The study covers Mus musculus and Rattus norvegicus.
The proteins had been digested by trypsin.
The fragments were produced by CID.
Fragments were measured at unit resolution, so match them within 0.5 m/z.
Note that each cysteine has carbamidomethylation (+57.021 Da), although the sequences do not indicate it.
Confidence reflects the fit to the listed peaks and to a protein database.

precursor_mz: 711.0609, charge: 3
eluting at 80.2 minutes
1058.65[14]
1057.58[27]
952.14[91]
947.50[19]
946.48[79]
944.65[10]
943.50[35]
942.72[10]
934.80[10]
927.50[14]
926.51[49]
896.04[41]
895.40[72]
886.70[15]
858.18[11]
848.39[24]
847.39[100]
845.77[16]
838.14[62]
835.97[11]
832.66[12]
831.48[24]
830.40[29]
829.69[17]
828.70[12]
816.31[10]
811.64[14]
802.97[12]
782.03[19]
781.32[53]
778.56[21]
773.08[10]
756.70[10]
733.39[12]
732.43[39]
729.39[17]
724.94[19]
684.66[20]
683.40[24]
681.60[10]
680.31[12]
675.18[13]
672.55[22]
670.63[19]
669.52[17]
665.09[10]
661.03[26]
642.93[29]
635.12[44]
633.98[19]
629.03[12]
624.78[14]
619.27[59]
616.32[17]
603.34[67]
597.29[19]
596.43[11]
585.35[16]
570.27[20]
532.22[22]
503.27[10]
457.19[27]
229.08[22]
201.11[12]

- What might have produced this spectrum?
  DLLDIIKDMKVDLSTANVK (0.99)

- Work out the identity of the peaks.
  201.11 [a2], 457.19 [b4], 532.22 [y5], 570.27 [b5], 603.34 [y11++], 619.27 [y6], 633.98 [b11-H2O++], 635.12 [y17+++], 642.93 [b11++], 661.03 [y12++], 683.40 [b6], 724.94 [y13++], 732.43 [y7], 733.39 [y7 isotope], 781.32 [y14++], 830.40 [y8-NH3], 838.14 [y15++], 847.39 [y8], 848.39 [y8 isotope], 886.70 [b16++ or y16-H2O++], 895.40 [y16++], 926.51 [b8], 927.50 [b8 isotope], 943.50 [b17++], 946.48 [y9], 947.50 [y9 isotope], 952.14 [y17++], 1057.58 [b9 or y10-NH3]

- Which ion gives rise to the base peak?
  mz=847.39; ion=y8; description=the last 8 residues (DLSTANVK), charge 1+

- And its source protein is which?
  Small ribosomal subunit protein mS31 (Mrps31, Q61733, Mus musculus), residues 87 to 105.

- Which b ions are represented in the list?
  b4, b5, b6, b8, b11 and b17.

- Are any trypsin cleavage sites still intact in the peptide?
  Missed cleavages: 2; C-terminal to K7 and K10.